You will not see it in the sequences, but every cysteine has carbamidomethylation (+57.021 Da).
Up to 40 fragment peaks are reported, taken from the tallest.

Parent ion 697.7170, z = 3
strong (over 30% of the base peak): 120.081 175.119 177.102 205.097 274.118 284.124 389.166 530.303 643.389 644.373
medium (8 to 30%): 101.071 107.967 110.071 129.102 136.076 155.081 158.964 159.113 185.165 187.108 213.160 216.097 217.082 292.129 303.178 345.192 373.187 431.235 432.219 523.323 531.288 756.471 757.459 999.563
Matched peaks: Imm-Q = 101.071 | Imm-F = 120.081 | internal SV-CO = 159.113 | y1+ = 175.119 | a2+ = 177.102 | internal VL-CO = 185.165 | internal SV = 187.108 | b2+ = 205.097 | internal VL = 213.160 | internal NT = 216.097 | b3-H2O+ = 274.118 | b3+ = 292.129 | y2+ = 303.178 | b4-H2O+ = 373.187 | y3+ = 431.235 | y4+ = 530.303 | y5+ = 643.389 | y6+ = 756.471
Candidates, best first:
- GFSVVLFNTQNQLLVQQR (highly likely)
Calculated monoisotopic mass: 2090.1273 Da
Precursor error: +0.9 ppm
Matched intensity: 65%
Cleavages seen: 8 of 17
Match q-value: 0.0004
Precursor neutral mass: 2090.129 Da
Order not fixed by the main ion series: G1-F2, V4-Q12

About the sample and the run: The sample originates from Rattus norvegicus. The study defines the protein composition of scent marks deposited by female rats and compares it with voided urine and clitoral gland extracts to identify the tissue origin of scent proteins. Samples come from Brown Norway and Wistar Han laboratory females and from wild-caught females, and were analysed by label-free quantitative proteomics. Experimental condition: method: nanoLC-MS/MS, data-dependent acquisition, label-free. Proteins were proteolysed with trypsin.